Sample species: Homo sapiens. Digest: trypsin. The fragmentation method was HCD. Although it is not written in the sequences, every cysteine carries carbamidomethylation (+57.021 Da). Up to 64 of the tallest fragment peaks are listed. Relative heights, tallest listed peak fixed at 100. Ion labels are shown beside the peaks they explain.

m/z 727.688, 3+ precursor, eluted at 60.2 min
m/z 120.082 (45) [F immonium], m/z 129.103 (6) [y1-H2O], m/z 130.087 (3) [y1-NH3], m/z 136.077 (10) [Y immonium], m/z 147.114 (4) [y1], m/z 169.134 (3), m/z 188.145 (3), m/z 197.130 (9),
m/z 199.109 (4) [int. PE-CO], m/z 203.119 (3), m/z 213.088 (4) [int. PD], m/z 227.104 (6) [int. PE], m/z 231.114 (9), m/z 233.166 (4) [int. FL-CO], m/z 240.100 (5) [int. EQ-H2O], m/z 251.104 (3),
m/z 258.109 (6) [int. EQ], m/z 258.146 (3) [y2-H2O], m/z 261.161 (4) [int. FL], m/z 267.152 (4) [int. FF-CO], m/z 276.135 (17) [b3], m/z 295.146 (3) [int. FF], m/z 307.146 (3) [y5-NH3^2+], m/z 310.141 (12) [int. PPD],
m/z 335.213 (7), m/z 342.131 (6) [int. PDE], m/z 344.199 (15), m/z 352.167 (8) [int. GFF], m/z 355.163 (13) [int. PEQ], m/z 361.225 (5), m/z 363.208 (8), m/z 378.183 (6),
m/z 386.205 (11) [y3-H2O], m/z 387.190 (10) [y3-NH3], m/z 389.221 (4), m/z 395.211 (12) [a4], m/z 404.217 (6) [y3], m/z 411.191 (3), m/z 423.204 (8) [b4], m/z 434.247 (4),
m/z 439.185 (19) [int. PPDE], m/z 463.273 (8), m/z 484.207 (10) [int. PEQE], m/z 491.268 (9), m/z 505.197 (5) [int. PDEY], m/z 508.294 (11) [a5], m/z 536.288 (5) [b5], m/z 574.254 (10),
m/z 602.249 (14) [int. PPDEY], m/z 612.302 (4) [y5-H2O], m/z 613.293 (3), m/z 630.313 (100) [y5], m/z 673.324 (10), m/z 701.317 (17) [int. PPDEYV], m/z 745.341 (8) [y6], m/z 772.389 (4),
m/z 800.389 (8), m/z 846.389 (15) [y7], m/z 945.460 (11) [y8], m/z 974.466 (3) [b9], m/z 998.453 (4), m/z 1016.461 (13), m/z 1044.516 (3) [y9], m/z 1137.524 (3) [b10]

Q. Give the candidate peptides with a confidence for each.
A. AGFFLPPDEYVVTDPEQEK
Conf.: 99%

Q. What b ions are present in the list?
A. b3, b4, b5, b9 and b10.

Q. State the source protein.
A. Mediator of DNA damage checkpoint protein 1 (MDC1, Q14676), residues 1959 to 1977.